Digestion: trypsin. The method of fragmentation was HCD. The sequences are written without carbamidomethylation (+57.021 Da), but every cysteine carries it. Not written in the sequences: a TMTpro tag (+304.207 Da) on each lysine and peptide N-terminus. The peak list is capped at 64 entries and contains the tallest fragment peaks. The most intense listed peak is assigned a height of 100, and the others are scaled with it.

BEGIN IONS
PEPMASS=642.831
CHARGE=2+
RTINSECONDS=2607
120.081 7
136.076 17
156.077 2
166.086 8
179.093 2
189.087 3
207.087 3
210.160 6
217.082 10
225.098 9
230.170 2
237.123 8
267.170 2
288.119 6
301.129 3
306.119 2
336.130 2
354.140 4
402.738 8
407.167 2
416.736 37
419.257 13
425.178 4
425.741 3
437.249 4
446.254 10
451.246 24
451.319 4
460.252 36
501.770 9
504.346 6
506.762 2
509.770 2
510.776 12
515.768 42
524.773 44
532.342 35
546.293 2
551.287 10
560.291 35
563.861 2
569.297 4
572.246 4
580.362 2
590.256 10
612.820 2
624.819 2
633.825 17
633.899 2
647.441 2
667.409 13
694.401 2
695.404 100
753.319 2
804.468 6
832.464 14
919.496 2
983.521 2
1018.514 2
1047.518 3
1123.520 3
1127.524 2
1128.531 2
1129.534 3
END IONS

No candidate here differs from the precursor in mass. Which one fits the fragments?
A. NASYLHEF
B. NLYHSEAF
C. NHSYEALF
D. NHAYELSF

Option B: NLYHSEAF. Matched b and y ions stand at 3 for A, 13 for B, 3 for C and 3 for D.

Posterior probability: 99%
What each peak is: imm(F) at 120.081, imm(Y) at 136.076, y(1) at 166.086, SE-CO internal at 189.087, HS-H2O internal at 207.087, SE internal at 217.082, HS internal at 225.098, y(2) at 237.123, SEA internal at 288.119, YH internal at 301.129, HSE-H2O internal at 336.130, HSE internal at 354.140, b(4)^2 at 416.736, b(1) at 419.257, HSEA internal at 425.178, b(5)-H2O^2 at 451.246, b(5)^2 at 460.252, a(2) at 504.346, b(6)-H2O^2 at 515.768, b(6)^2 at 524.773, b(2) at 532.342, b(7)-H2O^2 at 551.287, b(7)^2 at 560.291, y(5)-H2O at 572.246, y(5) at 590.256, precursor-H2O^2 at 633.825, a(3) at 667.409, b(3) at 695.404, y(6) at 753.319, a(4) at 804.468, b(4) at 832.464, b(5) at 919.496